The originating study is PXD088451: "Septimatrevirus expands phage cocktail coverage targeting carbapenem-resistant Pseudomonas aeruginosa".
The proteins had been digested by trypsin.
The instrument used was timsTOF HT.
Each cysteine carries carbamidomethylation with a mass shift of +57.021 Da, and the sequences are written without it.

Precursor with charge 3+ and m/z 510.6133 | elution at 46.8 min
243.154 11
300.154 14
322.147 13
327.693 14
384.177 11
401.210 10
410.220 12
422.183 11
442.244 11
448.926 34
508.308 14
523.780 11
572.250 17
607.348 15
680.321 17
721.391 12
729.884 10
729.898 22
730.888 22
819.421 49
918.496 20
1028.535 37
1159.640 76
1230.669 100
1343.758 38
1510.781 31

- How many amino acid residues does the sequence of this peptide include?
  It contains 15 residues.

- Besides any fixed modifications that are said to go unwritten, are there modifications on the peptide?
  None to report.

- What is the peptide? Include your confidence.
  ADIALQVADKDAATK
Est. probability: 0.99

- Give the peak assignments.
  1230.669 y12 | 1159.640 y11 | 819.421 y8 | 1343.758 y13 | 1028.535 y10-H2O | 729.898 y14++ | 918.496 y9 | 300.154 b3 | 410.220 y8++ | 721.391 y14-NH3++ | 523.780 y10++ | 401.210 y8-H2O++

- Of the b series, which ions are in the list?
  b3.

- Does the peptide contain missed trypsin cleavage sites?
  1 missed, following K10.

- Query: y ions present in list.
  y8, y9, y10, y11, y12, y13 and y14.

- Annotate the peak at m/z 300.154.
  The peak at m/z 300.154 is assigned to b3, which represents the first 3 residues (ADI), charge 1+.